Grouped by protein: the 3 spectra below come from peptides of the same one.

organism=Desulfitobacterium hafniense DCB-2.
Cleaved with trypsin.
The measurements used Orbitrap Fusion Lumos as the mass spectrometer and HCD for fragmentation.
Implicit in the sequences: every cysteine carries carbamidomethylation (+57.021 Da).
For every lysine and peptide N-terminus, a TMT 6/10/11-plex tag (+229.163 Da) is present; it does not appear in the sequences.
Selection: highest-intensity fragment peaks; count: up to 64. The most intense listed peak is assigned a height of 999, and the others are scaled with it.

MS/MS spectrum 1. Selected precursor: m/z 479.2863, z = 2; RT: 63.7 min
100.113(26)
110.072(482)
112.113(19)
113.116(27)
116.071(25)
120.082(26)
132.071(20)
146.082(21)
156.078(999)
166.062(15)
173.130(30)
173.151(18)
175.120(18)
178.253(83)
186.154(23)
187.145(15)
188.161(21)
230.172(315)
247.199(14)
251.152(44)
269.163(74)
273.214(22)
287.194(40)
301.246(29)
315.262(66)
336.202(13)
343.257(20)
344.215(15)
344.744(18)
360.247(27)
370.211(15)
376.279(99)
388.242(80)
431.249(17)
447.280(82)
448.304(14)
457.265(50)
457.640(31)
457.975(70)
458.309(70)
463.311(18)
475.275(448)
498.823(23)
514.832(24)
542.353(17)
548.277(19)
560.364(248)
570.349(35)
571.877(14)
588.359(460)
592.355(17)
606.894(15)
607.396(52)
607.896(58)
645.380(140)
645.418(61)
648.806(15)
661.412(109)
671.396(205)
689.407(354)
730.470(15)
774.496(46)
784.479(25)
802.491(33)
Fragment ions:
y1 156.078
imm. H 110.072
b4 588.359
b3 475.275
b5 689.407
intact tag 230.172
a4 560.364
b5-H2O 671.396
a5 661.412
a3 447.280
b2 388.242
y2 269.163
b3-H2O 457.265
a6 774.496
y2-H2O 251.152
b1 287.194
b4-H2O 570.349
b6 802.491
a2 360.247
b6-H2O 784.479
y3 370.211
Leading candidate: GTSITLH
Match probability: 0.99

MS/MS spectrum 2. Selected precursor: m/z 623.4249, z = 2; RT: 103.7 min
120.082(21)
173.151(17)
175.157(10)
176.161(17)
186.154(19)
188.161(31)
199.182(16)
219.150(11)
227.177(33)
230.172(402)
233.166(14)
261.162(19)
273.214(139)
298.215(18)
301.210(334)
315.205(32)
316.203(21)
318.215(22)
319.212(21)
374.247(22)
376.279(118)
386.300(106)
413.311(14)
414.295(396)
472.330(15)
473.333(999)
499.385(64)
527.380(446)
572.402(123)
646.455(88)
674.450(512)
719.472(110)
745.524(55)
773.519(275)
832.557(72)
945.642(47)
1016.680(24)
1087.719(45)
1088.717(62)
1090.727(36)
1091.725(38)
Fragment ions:
y2 473.333
b4 674.450
b3 527.380
intact tag 230.172
b2 414.295
b1 301.210
b5 773.519
a1 273.214
y3 572.402
y1 376.279
y4 719.472
a2 386.300
a4 646.455
y5 832.557
a3 499.385
a5 745.524
y6 945.642
internal LL 227.177
internal LLF 374.247
imm. F 120.082
internal LF 261.162
internal LL-CO 199.182
internal LF-CO 233.166
Leading candidate: ALLFVPK
Match probability: 0.99

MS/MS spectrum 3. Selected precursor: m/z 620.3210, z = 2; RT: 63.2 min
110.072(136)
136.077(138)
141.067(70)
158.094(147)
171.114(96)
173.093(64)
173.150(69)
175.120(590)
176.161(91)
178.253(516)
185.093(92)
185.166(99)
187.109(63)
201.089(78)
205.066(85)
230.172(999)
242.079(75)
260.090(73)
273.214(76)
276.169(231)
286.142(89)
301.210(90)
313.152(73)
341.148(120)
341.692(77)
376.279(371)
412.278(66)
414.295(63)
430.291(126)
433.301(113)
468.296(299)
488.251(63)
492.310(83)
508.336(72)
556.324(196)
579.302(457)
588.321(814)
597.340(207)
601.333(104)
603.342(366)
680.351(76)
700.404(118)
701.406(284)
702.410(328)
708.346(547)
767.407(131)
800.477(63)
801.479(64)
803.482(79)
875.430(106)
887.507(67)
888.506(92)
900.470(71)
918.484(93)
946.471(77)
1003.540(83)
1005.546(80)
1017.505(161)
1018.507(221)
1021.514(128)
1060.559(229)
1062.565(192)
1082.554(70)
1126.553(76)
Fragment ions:
intact tag 230.172
prec-CH4SO++ 588.321
y1 175.120
b4 708.346
b3 579.302
y4-CH4SO 468.296
y5-CH4SO 597.340
y1-NH3 158.094
imm. Y 136.077
y7-CH4SO 875.430
b6 918.484
b1 301.210
a1 273.214
a4 680.351
b6-H2O 900.470
Leading candidate: AYDEPLM[+15.9949]R
Match probability: 0.98

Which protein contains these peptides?
Chaperone protein HtpG (htpG, Q24VT7).

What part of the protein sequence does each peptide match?
GTSITLH (173-179), AYDEPLMR (244-251), ALLFVPK (264-270).

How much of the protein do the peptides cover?
22 of 614 residues; coverage 4%.